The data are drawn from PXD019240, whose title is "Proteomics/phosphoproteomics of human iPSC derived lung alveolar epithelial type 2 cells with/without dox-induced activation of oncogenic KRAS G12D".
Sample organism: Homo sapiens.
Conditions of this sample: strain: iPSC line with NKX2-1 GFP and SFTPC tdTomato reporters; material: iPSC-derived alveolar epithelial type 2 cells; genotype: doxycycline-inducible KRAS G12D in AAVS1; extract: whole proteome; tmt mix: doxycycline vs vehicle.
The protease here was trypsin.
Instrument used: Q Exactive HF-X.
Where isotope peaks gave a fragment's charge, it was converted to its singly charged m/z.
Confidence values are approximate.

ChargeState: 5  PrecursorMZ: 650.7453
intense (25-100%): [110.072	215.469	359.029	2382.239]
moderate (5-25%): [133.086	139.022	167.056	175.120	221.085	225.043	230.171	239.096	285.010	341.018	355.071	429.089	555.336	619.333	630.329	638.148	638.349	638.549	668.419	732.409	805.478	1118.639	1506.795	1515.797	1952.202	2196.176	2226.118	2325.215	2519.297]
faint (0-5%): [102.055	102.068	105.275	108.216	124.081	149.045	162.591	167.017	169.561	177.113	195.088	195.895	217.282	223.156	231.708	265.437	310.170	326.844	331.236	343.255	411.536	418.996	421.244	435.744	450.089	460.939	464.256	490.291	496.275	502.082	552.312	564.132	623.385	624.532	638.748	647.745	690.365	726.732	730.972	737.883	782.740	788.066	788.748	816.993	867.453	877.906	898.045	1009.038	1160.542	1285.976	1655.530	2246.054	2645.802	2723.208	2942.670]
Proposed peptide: (tmt)-LM(ox)ELHGEGSSSGK(tmt)ATGDETGAK(tmt)VER
Estimated confidence: 90%
Mods: a TMT 6/10/11-plex tag on the N-terminus, oxidation on M2, a TMT 6/10/11-plex tag on K13 and a TMT 6/10/11-plex tag on K22
Chemical formula: C127[13C]12H232N35[15N]3O48S
Precursor mass error: -0.4 ppm
Share of listed intensity explained: 24%
Cleavages seen: 7 of 24
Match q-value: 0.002
Protein: Small ribosomal subunit protein eS1 (RPS3A, P61247)
Location: 228-252
Protein's organism: Homo sapiens
Measured neutral mass: 3248.690 Da
Residues the ladder does not order: L4-G16, E18-T19, G20-E24
Annotation:
immonium E	102.055
immonium H	110.072
y1	175.120
intact tag	230.171
b1	343.255
b2	490.291
b3-CH4SO	555.336
b3	619.333
b4-CH4SO	668.419
b19+++	788.066
b5-CH4SO	805.478
b16++	1009.038
y8	1118.639